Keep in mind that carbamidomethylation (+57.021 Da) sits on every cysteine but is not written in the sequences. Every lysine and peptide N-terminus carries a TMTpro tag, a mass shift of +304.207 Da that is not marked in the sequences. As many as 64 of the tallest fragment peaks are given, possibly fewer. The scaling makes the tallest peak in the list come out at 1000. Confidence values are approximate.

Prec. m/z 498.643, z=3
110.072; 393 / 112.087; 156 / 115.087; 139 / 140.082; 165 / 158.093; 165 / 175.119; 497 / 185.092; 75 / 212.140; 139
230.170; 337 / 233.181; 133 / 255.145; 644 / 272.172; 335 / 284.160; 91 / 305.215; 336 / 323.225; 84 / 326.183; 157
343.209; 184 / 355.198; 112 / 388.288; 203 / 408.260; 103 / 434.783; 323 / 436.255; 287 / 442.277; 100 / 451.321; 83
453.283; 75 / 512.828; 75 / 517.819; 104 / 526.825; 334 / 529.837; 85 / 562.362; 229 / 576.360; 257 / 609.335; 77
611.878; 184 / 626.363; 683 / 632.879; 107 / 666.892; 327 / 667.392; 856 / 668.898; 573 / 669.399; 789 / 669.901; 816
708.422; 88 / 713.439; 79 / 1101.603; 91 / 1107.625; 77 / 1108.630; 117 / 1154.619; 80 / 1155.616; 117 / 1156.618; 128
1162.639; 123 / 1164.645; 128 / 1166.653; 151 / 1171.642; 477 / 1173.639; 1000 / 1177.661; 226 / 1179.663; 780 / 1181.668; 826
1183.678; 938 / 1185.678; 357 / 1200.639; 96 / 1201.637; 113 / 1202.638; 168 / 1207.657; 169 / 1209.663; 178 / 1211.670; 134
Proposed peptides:
1. MKPSVAPR (confidence 99%)
PTMs: only the fixed ones | Elemental formula: C54[13C]14H118N14[15N]4O16S | Monoisotopic mass: 1492.9045 Da | Explained intensity: 30% | Cleavages seen: 6 of 7 | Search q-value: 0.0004 | Protein's organism: Homo sapiens | Observed mass: 1492.907 Da | Stretches of unproven order: P3-S4
Peak labels: 112.087 [R-NH3 immonium]; 158.093 [y1-NH3]; 175.119 [y1]; 255.145 [y2-NH3]; 272.172 [y2]; 284.160 [internal PSV]; 305.215 [whole tag]; 326.183 [y3-NH3]; 343.209 [y3]; 355.198 [internal PSVA]; 408.260 [a1]; 434.783 [b2 2+]; 436.255 [b1]; 442.277 [y4]; 517.819 [b4-H2O 2+]; 526.825 [b4 2+]; 529.837 [y7 2+]; 576.360 [b5 2+]; 609.335 [y6-NH3]; 611.878 [b6 2+]; 626.363 [y6]

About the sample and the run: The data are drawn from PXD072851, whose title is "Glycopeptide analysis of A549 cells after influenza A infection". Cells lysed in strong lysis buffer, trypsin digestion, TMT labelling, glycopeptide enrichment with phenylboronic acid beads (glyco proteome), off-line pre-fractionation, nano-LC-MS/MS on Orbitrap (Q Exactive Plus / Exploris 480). Sample details: organism: Homo sapiens; influenza A virus; strain: A549; material: cells; fraction: F13. The proteins were cleaved with trypsin. Which fragmentation method? HCD.